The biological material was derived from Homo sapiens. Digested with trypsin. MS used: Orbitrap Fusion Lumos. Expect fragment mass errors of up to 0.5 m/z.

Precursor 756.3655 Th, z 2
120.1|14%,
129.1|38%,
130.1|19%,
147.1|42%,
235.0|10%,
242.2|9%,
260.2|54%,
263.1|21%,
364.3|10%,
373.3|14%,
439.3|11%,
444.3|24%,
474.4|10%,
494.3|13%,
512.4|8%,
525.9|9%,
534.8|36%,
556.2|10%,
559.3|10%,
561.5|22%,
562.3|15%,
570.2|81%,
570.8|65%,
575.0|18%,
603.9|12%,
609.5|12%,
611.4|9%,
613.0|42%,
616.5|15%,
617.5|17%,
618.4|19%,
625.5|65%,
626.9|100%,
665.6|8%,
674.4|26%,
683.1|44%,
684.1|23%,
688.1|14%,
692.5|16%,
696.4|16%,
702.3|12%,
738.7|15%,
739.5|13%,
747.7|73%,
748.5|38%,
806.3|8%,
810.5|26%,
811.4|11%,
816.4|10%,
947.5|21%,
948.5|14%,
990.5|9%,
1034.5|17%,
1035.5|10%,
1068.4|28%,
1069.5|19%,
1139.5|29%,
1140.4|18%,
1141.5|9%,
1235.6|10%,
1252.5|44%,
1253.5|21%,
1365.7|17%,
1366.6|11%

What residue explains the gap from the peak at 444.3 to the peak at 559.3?
The difference is 115.0, which corresponds to aspartate (D), residue mass 115.0.

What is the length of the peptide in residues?
It has 13 residues.

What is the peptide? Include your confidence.
FDTNSHNHDALLK
Probability: 0.99

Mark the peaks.
129.1: y1-H2O+
147.1: y1+
235.0: a2+
242.2: y2-H2O+
260.2: y2+
263.1: b2+
364.3: b3+
373.3: y3+
444.3: y4+
474.4: y8++
534.8: b9++
559.3: y5+
570.2: b10++
575.0: y10++
625.5: y11++
626.9: b11++
683.1: y12++
696.4: y6+
702.3: b6+
747.7: parent-H2O++
810.5: y7+
811.4: y7+ isotope
816.4: b7+
947.5: y8+
948.5: y8+ isotope
1034.5: y9+
1035.5: y9+ isotope
1068.4: b9+
1069.5: b9+ isotope
1139.5: b10+
1140.4: b10+ isotope
1235.6: b11-NH3+
1252.5: b11+
1253.5: b11+ isotope
1365.7: b12+
1366.6: b12+ isotope